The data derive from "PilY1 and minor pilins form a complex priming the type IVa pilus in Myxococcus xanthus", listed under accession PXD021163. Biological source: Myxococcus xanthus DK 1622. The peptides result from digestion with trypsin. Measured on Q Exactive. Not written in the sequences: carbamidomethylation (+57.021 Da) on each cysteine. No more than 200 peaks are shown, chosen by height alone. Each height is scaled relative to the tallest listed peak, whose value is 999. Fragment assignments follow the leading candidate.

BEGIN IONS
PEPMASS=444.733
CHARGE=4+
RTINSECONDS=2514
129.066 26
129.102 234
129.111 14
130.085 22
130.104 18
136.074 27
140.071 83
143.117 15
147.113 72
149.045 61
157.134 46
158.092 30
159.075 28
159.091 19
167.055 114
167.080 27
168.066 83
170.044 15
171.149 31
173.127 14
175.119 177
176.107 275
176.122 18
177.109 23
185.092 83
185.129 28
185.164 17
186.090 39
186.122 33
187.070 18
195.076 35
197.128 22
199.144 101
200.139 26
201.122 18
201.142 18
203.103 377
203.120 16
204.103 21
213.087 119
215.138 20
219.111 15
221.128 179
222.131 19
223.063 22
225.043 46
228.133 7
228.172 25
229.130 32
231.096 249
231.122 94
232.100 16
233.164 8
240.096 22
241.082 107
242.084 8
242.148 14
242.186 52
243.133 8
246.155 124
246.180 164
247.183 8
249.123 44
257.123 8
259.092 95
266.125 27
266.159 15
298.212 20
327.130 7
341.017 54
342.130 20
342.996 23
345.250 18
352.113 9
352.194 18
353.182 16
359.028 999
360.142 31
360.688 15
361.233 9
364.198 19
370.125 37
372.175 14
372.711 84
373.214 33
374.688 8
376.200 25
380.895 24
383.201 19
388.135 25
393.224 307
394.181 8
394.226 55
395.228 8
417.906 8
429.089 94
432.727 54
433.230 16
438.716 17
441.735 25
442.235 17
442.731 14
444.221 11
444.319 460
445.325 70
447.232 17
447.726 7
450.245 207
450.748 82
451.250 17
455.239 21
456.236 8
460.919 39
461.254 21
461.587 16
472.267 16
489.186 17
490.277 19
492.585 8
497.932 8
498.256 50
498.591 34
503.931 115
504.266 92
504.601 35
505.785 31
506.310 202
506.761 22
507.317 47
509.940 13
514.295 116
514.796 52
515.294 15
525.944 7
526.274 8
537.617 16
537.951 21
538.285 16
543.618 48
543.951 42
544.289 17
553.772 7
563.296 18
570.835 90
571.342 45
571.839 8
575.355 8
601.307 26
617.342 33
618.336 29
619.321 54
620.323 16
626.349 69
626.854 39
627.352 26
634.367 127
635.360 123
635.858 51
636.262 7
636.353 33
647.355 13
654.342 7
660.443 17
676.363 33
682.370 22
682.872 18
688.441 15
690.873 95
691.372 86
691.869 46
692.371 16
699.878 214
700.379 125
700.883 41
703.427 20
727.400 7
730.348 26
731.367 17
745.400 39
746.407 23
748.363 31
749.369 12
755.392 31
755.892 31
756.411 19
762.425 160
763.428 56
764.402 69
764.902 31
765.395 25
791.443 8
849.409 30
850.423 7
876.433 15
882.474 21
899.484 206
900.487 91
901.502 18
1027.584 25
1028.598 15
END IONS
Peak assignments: y1 +R 175.119; y2 +A 246.155; y3 +F 393.224; y4 +L 506.310; y5 +Q 634.367; y6 +Q 762.425; y7 +H 899.484; y7 2+ 450.245; y8 +K 1027.584; y8 2+ 514.295; y9 2+ +L 570.835; y9 3+ 380.895; y10 2+ +E 635.360; y11 2+ +E 699.878; y12 2+ +E 764.402; y12 3+ 509.940; y13 3+ +T 543.618; b2 +FT 249.123; y1-NH3 158.092; y2-NH3 229.130; y3-NH3 376.200; y5-NH3 617.342; y6-NH3 745.400; y7-NH3 2+ 441.735; y8-NH3 2+ 505.785; y10-H2O 2+ 626.349; y11-H2O 2+ 690.873; y12-H2O 2+ 755.392; a2 221.128; internal TEE-H2O 342.130; internal TEE 360.142; internal EEE-H2O 370.125; internal EEL 372.175; internal EEE 388.135; internal HQQ 394.181; internal TEEE 489.186; y1 13C 176.122; a2 13C 222.131; y3 13C 394.226; y3 13C2 395.228; y7-NH3 2+ 13C 442.235; y7 2+ 13C 450.748; y7 2+ 13C2 451.250; y4 13C 507.317; y8 2+ 13C 514.796; y8 2+ 13C2 515.294; y13 3+ 13C 543.951; y13 3+ 13C2 544.289; y10-H2O 2+ 13C 626.854; y10-H2O 2+ 13C2 627.352; y10 2+ 13C 635.858; y11-H2O 2+ 13C 691.372; y11-H2O 2+ 13C2 691.869; y11-H2O 2+ 13C3 692.371; y11 2+ 13C 700.379; y11 2+ 13C2 700.883; y6-NH3 13C 746.407; y12-H2O 2+ 13C 755.892; y6 13C 763.428; y12 2+ 13C 764.902; y7 13C 900.487
Candidates:
1. FTEEELKHQQLFAR (prob. 0.99)
Modified residues: none
Molecular formula: C80H122N22O24
Calculated monoisotopic mass: 1774.9002 Da
Intensity explained: 38%
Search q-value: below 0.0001
Protein: Ferritin (MXAN_5416, Q1D1B0)
Species: Myxococcus xanthus
Order not shown by the fragments: none